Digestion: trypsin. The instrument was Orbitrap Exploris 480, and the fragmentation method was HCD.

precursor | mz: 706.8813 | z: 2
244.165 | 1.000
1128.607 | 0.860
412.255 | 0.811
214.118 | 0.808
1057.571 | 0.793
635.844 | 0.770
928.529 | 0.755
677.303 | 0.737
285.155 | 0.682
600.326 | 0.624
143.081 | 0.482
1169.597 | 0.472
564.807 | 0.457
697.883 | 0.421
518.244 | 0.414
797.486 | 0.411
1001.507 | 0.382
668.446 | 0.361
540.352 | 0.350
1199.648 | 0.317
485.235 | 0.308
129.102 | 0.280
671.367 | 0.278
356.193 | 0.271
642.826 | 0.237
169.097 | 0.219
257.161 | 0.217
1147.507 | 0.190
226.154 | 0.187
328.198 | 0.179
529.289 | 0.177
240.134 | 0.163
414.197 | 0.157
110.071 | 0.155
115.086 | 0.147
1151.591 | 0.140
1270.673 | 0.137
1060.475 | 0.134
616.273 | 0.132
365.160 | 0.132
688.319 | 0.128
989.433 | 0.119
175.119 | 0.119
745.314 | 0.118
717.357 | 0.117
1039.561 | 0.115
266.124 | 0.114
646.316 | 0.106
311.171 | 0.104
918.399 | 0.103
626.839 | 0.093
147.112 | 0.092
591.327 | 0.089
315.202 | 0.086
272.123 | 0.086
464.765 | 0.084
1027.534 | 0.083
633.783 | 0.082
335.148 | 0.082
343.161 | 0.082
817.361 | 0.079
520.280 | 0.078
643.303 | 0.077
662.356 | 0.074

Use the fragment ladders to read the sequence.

With a charge of 2+, the precursor at m/z 706.8813 amounts to 1411.748 Da as a neutral molecule.

y ladder from the C-terminus, baseline water + proton = 19.018:
y1 147.112: +128.094 = K
y2 244.165: +97.053 = P
y3 315.202: +71.037 = A
y4 412.255: +97.053 = P
y5 540.352: +128.097 = K
y6 668.446: +128.094 = K
y7 797.486: +129.040 = E
y8 928.529: +131.043 = M
y9 1057.571: +129.042 = E
y10 1128.607: +71.036 = A
y11 1199.648: +71.041 = A
y12 1270.673: +71.025 = A
Gap from the last y ion to MH+: 142.08 = possibly A + A

b series, read from the N-terminus, starting from a proton (1.007):
b2 143.081: +142.074 = possibly A + A
b3 214.118: +71.037 = A
b4 285.155: +71.037 = A
b5 356.193: +71.038 = A
b6 485.235: +129.042 = E
b7 616.273: +131.038 = M
b8 745.314: +129.041 = E
b10 1001.507: +256.193 = possibly K + K
b12 1169.597: +168.090 = a gap that may be A + P (this step gives no order)
Step from the last b ion to MH+ less water: 225.15 = a gap that may be K + P (this step gives no order)

These steps get as far as [142.074]AAAEMEKKPAPK, leaving the gaps open.

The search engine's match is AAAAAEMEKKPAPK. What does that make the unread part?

The gap of 142.074 is AA, calculated 142.074.
Its calculated mass is 1411.749 Da, and the precursor gives 1411.748.

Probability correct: 0.99
Peaks accounted for: a2 at 115.09 | y1-H2O at 129.10 | b2 at 143.08 | y1 at 147.11 | int PA at 169.10 | b3 at 214.12 | y2-H2O at 226.15 | y2 at 244.17 | a4 at 257.16 | int AAE at 272.12 | b4 at 285.16 | y3 at 315.20 | a5 at 328.20 | int AAAE at 343.16 | b5 at 356.19 | y4 at 412.26 | y8^2 at 464.77 | b6 at 485.24 | y9-H2O^2 at 520.28 | y9^2 at 529.29 | y5 at 540.35 | y10^2 at 564.81 | y11^2 at 600.33 | b7 at 616.27 | y12-H2O^2 at 626.84 | y12^2 at 635.84 | y13-H2O^2 at 662.36 | y6 at 668.45 | y13^2 at 671.37 | b8 at 745.31 | y7 at 797.49 | y8 at 928.53 | b10 at 1001.51 | y9-H2O at 1039.56 | y9 at 1057.57 | y10 at 1128.61 | b12-H2O at 1151.59 | b12 at 1169.60 | y11 at 1199.65 | y12 at 1270.67